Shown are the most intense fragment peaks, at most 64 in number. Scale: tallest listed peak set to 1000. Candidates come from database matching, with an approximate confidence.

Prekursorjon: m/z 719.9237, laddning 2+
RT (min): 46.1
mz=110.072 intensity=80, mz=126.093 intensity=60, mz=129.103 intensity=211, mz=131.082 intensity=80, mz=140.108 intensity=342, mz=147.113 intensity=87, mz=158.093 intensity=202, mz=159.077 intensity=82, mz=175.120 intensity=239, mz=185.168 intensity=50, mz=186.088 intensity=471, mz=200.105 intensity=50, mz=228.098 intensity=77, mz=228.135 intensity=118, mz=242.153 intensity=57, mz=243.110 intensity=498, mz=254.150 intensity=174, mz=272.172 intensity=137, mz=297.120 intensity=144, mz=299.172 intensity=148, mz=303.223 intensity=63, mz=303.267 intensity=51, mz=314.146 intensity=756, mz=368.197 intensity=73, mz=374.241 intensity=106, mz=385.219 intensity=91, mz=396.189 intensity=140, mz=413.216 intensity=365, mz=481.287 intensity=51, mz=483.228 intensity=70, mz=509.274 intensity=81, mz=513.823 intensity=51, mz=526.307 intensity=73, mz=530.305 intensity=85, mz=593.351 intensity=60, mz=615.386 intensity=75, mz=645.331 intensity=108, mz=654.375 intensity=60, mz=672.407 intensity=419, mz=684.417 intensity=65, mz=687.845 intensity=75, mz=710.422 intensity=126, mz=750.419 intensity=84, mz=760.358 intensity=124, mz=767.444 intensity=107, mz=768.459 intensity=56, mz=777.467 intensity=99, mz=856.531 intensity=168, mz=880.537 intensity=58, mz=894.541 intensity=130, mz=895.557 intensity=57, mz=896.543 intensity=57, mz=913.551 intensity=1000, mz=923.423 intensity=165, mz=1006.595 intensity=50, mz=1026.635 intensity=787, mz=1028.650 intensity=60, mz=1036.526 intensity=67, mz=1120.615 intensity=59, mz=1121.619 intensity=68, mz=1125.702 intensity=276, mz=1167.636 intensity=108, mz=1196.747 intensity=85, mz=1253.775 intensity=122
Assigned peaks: 913.55 is y8; 1026.64 is y9; 314.15 is b4; 243.11 is b3; 186.09 is b2; 672.41 is y6; 413.22 is b5; 1125.70 is y10; 129.10 is y1-H2O; 158.09 is a2; 856.53 is y7; 299.17 is K[Propionyl]N internal; 297.12 is b4-NH3; 396.19 is b5-NH3; 228.14 is NI internal; 767.44 is b8; 374.24 is y3; 385.22 is a5; 147.11 is y1; 1196.75 is y11; 750.42 is b8-NH3; 509.27 is b6-NH3; 615.39 is y5; 242.15 is GK[Propionyl] internal; 513.82 is y9++; 200.11 is AGA internal
Possible identities:
1. NAGAVIGK[Propionyl]GGK[Propionyl]NIK (fairly high, 90%)
Molecular formula: C63H111N19O19
Share of listed intensity explained: 65%
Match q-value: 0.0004
Measured neutral mass: 1437.833 Da

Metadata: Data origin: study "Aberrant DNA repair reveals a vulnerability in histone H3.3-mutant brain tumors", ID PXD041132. Species sampled: Homo sapiens. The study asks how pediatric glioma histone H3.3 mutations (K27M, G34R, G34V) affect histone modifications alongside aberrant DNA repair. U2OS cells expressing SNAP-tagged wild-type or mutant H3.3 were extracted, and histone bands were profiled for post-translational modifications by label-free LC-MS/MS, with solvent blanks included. Digest: trypsin. Data were collected with HCD fragmentation on Q Exactive HF.